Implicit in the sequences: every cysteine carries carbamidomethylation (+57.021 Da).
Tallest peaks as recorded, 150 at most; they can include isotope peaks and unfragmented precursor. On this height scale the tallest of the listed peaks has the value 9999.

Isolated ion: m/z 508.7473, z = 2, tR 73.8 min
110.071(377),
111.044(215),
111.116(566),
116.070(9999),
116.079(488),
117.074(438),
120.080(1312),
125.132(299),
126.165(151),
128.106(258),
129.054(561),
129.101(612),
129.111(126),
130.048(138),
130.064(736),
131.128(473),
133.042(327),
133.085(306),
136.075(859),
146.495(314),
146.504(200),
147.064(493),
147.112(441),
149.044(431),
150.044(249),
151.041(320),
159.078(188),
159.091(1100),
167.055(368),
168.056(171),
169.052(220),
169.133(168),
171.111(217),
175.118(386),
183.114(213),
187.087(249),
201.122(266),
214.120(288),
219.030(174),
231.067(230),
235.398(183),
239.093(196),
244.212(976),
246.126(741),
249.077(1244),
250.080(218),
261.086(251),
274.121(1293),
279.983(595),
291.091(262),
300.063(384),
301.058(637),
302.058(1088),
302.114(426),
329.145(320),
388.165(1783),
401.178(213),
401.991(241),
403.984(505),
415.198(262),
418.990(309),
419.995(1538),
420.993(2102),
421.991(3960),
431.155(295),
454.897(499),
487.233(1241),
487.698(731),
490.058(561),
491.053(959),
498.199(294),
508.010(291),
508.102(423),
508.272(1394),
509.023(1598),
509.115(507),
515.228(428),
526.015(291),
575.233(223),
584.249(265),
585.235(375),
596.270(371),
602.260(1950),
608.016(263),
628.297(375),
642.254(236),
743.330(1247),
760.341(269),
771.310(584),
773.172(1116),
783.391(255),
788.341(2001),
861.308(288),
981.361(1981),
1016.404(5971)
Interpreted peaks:
y1	116.070
b2	274.121
b3	388.165
b4	487.233
b5	602.260
b6	788.341
b5-H2O	584.249
b5-NH3	585.235
b6-NH3	771.310
a1	133.042
a2	246.126
a6	760.341
int. NVD	329.145
int. DWI	415.198
int. NVDW	515.228
immonium W	159.091
y1 iso1	117.074
Match: CLNVDWIP
Estimated probability: 99%
Alternative assignments: -
Modified residues: only the fixed ones
Precursor mass error: +0.3 ppm
Share of listed intensity explained: 32%
Backbone bonds with an ion: 6 of 7
Observed mass: 1015.480 Da

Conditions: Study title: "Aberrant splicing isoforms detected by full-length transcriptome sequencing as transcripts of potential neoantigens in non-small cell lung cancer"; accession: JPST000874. Biological source: Homo sapiens. Sample conditions: material: cultured cells; health: non-small cell lung cancer; strain: VMRC-LCD; extract: tryptic peptides, SCX-StageTip fractionated. Digestion: trypsin. The spectra were recorded on Orbitrap Fusion Lumos.